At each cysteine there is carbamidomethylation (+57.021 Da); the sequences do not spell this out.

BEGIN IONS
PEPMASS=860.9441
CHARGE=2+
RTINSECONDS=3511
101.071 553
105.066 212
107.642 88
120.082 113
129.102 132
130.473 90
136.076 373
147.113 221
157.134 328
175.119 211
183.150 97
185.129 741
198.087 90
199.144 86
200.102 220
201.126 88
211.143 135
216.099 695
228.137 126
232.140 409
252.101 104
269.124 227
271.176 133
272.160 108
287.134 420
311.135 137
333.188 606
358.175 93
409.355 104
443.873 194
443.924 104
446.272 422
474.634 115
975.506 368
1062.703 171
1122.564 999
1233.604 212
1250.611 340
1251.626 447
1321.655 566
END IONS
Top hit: IASQAQFNGMNLLTGR (confidence 0.99)
PTMs: none
Formula: C73H121N23O23S
Calculated monoisotopic mass: 1719.8726 Da
Precursor error: +0.6 ppm
Observed mass: 1719.874 Da
Peak identities: Imm-Q = 101.07, Imm-F = 120.08, a2 = 157.13, y1 = 175.12, b2 = 185.13, internal SQ-18 = 198.09, internal QA = 200.10, internal SQ = 216.10, y2 = 232.14, internal ASQ-18 = 269.12, b3 = 272.16, internal ASQ = 287.13, y3 = 333.19, y4 = 446.27, y9 = 975.51, y10 = 1122.56, y11-17 = 1233.60, y11 = 1250.61, y12 = 1321.66

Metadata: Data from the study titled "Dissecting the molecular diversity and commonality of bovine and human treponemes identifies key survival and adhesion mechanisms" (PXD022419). Sample conditions: material: cell pellet. The digestion used trypsin. Acquisition was done on Q Exactive.